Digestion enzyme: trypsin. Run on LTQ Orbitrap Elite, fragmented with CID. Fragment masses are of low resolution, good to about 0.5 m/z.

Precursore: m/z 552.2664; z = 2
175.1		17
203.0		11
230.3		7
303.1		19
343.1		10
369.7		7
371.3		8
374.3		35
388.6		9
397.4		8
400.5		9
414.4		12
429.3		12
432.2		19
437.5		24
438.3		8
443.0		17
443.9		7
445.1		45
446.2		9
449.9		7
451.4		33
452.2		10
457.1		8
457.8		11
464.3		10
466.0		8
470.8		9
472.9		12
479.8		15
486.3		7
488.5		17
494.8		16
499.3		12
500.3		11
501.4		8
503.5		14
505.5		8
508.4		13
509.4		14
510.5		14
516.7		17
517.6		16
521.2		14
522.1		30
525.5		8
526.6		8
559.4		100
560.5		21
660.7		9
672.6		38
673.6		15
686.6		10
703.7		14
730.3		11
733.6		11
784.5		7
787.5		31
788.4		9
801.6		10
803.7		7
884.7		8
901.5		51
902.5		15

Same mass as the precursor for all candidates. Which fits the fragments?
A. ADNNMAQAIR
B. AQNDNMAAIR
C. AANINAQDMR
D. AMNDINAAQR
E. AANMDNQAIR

D; AMNDINAAQR. How many b and y ions match? 3 for A, 4 for B, 2 for C, 14 for D and 4 for E.

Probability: 0.99
Interpreted peaks: y1 or a2 (175.1), b2 (203.0), y2 (303.1), y3 (374.3), b4 (432.2), y4 (445.1), y4 isotope (446.2), y8(2+) (451.4), y5 (559.4), y5 isotope (560.5), y6 (672.6), y6 isotope (673.6), b7 (730.3), b8-NH3 (784.5), y7 (787.5), y7 isotope (788.4), y8 (901.5), y8 isotope (902.5)